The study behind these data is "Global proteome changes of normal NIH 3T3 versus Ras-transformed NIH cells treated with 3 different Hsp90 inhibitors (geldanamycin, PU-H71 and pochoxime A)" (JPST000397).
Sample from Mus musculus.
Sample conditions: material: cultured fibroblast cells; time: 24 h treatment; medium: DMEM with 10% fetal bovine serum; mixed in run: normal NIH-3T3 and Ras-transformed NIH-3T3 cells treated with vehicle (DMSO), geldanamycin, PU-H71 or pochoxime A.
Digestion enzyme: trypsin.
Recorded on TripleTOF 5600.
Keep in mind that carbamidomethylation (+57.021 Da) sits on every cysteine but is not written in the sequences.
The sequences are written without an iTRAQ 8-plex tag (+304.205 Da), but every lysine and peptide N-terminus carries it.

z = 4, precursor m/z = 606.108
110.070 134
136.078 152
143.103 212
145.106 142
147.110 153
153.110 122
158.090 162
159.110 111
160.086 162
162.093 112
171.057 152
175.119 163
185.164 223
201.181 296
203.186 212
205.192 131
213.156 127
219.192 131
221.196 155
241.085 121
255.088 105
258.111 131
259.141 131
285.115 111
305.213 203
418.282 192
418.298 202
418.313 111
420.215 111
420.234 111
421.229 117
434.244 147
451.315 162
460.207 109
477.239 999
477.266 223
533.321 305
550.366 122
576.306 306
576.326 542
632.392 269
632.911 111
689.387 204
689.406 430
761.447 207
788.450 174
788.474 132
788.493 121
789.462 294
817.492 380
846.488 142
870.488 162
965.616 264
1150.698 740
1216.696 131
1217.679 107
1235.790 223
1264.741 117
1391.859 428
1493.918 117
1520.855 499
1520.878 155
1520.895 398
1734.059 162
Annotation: 158.090 is y1-NH3 | 175.119 is y1 | 259.141 is y2-NH3 | 305.213 is tag ion | 418.298 is b1 | 420.215 is y4 | 460.207 is y5-NH3 | 477.239 is y5 | 533.321 is b2 | 576.306 is y6 | 632.392 is b6++ | 689.387 is y7 | 788.474 is y8 | 817.492 is b9++ | 965.616 is b3 | 1150.698 is b5 | 1391.859 is b7 | 1520.895 is b8
Candidates, best first:
#1 LDKGQIQEIVLVGGSTR - firm
Molecular formula: C92[13C]14H185N29[15N]2O32 | Monoisotopic mass: 2420.4212 Da | Cleavages seen: 13 of 16 | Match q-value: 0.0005 | Precursor neutral mass: 2420.403 Da | Order not shown by the fragments: G4-Q5, G14-T16